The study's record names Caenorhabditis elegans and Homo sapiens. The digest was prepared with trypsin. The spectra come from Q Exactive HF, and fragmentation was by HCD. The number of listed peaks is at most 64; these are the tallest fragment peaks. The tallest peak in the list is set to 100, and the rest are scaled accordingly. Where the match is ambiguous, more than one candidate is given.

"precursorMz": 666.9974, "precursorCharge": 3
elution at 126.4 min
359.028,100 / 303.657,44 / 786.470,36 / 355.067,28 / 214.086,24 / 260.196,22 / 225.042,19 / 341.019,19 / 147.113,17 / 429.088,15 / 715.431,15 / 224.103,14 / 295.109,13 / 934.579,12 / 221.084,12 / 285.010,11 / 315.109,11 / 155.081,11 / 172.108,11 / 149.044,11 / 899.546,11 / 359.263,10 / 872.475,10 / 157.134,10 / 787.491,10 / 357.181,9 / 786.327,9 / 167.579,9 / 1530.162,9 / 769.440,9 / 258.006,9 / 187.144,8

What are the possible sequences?
FM[Oxidation]WGTFPGC[Carbamidomethyl]LADQLVLK (prob. 0.99)

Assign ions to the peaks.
{"y1": 147.113, "y2": 260.196, "b2": 295.109, "PGC[Carbamidomethyl] internal": 315.109, "y3": 359.263, "y6": 715.431, "y7-NH3": 769.440, "b6": 786.327, "y7": 786.470, "y8": 899.546}

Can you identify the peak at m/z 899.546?
At m/z 899.546: y8, corresponding to the last 8 residues (LADQLVLK), charge 1+.

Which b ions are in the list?
b2 and b6.

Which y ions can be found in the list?
y1, y2, y3, y6, y7 and y8.